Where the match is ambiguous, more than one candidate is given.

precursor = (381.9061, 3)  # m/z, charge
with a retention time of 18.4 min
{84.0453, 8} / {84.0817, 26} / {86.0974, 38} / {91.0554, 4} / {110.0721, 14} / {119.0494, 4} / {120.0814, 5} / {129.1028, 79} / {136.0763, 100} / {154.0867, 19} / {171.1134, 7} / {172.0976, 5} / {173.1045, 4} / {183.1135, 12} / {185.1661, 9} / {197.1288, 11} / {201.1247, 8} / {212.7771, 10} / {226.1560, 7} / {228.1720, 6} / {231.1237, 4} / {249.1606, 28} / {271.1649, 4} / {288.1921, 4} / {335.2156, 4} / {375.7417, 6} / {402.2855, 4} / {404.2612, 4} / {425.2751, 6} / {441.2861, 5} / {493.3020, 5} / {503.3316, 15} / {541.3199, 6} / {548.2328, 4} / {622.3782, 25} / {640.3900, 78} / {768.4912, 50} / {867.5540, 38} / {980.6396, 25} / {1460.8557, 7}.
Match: YIVKHTKRV (confident, 99%)
Modified residues: none
Chemical formula: C53H90N16O12
Monoisotopic mass: 1142.6924 Da
Precursor mass error: +3.5 ppm
Matched intensity: 66%
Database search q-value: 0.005
From protein: Zinc finger protein 518B (ZNF518B, Q9C0D4)
Taxon: Homo sapiens
Observed mass: 1142.696 Da
Peak annotations:
402.2855 y3 +KRV
503.3316 y4 +T
640.3900 y5 +H
768.4912 y6 +K
867.5540 y7 +V
980.6396 y8 +I
622.3782 y5-H2O
375.7417 y6-H2O(2+)
425.2751 y7-H2O(2+)
249.1606 a2
228.1720 internal-VK
84.0817 K-NH3 immonium
86.0974 L/I immonium
110.0721 H immonium
136.0763 Y immonium

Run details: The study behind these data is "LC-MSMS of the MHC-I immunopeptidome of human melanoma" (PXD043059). Derived from Homo sapiens. Conditions of this sample: extract: MHC class I immunoprecipitated peptides. Measurement was carried out with no protease digestion. Which instrument? orbitrap.